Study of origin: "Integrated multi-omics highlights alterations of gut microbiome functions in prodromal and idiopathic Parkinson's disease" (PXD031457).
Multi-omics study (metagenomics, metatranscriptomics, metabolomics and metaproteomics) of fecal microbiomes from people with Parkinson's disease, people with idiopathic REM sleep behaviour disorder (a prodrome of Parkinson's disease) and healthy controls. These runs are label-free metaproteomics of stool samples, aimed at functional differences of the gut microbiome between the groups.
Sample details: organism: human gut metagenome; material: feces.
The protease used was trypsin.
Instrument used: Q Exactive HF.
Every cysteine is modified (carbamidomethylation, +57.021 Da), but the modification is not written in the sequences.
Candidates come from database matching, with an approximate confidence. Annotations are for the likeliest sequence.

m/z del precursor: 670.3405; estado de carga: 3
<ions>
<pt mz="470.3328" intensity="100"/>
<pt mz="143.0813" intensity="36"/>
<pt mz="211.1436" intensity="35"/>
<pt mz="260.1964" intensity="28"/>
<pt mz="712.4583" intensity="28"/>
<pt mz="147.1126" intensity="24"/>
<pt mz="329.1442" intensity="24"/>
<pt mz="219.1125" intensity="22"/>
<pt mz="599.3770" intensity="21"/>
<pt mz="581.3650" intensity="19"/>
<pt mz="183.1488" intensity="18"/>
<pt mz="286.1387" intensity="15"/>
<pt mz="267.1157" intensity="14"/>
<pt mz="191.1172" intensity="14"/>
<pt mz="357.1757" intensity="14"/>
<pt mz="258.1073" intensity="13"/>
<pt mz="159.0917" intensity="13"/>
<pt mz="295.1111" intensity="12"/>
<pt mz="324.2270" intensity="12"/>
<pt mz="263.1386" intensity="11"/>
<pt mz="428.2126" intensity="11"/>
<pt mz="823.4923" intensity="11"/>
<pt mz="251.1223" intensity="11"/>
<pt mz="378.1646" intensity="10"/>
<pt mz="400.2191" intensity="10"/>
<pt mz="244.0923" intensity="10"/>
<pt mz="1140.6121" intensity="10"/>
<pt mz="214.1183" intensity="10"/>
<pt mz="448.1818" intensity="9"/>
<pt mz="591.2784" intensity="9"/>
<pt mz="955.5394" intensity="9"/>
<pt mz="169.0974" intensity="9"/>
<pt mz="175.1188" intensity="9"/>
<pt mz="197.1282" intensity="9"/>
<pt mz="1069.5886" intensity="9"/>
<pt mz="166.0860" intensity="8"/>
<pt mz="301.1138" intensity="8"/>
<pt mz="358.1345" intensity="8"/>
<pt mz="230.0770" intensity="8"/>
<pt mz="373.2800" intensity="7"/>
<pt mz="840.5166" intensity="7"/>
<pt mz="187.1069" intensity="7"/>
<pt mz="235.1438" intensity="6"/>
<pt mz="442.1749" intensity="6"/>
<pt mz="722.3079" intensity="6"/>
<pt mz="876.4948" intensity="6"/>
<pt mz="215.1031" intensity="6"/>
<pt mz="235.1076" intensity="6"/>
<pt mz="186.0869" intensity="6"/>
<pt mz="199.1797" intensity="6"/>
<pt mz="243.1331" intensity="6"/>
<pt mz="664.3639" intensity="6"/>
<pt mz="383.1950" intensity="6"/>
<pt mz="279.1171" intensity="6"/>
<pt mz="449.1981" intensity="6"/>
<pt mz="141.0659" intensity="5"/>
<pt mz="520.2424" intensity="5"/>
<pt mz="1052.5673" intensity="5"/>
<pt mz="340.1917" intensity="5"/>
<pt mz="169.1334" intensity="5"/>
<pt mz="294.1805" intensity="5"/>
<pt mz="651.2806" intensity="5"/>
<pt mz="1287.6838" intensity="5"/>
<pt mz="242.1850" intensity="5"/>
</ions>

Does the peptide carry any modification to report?
No, nothing to report.

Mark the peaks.
147.1126 -> y1 +K, 260.1964 -> y2 +I, 373.2800 -> y3 +L, 470.3328 -> y4 +P, 599.3770 -> y5 +E, 712.4583 -> y6 +L, 840.5166 -> y7 +Q, 955.5394 -> y8 +D, 1069.5886 -> y9 +N, 1287.6838 -> y11 +FA, 143.0813 -> b2 +AA, 214.1183 -> b3 +A, 329.1442 -> b4 +D, 428.2126 -> b5 +V, 591.2784 -> b6 +Y, 242.1850 -> y2-H2O, 581.3650 -> y5-H2O, 823.4923 -> y7-NH3, 1052.5673 -> y9-NH3, 400.2191 -> a5, 183.1488 -> PL-CO internal, 186.0869 -> AN internal, 187.1069 -> DV-CO internal, 191.1172 -> FA-CO internal, 211.1436 -> PL internal, 215.1031 -> DV internal, 219.1125 -> FA internal, 230.0770 -> ND internal, 235.1438 -> VY-CO internal, 243.1331 -> LE internal, 244.0923 -> DQ internal, 251.1223 -> MF-CO internal, 258.1073 -> AAD internal, 263.1386 -> VY internal, 267.1157 -> YM-CO internal, 279.1171 -> MF internal, 286.1387 -> ADV internal, 295.1111 -> YM internal, 301.1138 -> AND internal, 324.2270 -> PLI internal, 357.1757 -> DQL internal, 358.1345 -> NDQ internal, 378.1646 -> DVY internal, 442.1749 -> YMF internal, 448.1818 -> FAND internal

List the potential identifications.
AAADVYMFANDQLEPLIK
Assignment confidence: 99%

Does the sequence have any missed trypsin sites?
No.

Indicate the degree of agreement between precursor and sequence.
The m/z calculates to 670.3398, so the error is +1.0 ppm.

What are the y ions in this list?
y1, y2, y3, y4, y5, y6, y7, y8, y9 and y11.

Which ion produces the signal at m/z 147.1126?
The peak at m/z 147.1126 comes from y1, that is, the last residue (K), charge 1+.